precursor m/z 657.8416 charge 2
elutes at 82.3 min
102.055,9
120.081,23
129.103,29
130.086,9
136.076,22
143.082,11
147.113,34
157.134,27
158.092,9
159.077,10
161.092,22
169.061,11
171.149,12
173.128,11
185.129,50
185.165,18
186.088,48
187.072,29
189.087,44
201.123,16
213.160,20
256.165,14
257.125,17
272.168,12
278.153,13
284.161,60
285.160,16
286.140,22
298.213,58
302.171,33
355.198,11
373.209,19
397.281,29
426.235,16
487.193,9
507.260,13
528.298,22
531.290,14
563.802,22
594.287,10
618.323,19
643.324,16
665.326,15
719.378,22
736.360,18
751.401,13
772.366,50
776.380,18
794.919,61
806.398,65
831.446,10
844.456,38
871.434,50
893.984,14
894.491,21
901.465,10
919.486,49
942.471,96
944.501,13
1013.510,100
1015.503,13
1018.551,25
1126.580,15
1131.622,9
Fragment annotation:
m/z 102.055: E immonium
m/z 129.103: y1-H2O
m/z 130.086: y1-NH3
m/z 147.113: y1
m/z 161.092: a2
m/z 189.087: b2
m/z 256.165: IAA internal
m/z 278.153: y2
m/z 284.161: b3-H2O
m/z 302.171: b3
m/z 355.198: b4-H2O
m/z 373.209: b4
m/z 426.235: b5-H2O
m/z 507.260: y9^2
m/z 528.298: y4
m/z 563.802: y10^2
m/z 643.324: y5
m/z 772.366: y6
m/z 871.434: y7
m/z 942.471: y8
m/z 1013.510: y9
Sequence: TSIAAVEDHIMK
Assignment confidence: 0.99
Other contenders: nothing close
Calculated mass: 1313.6649 Da
Bonds covered: 9 of 11
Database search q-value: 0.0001
Protein: 5'-3' exoribonuclease 1 (XRN1, P22147)

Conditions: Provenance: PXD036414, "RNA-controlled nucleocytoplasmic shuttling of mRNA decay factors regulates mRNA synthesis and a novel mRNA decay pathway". The analysed material came from Saccharomyces cerevisiae. Peptides were produced with trypsin as the protease. The mass spectrometer used was Q Exactive, with HCD as the fragmentation method.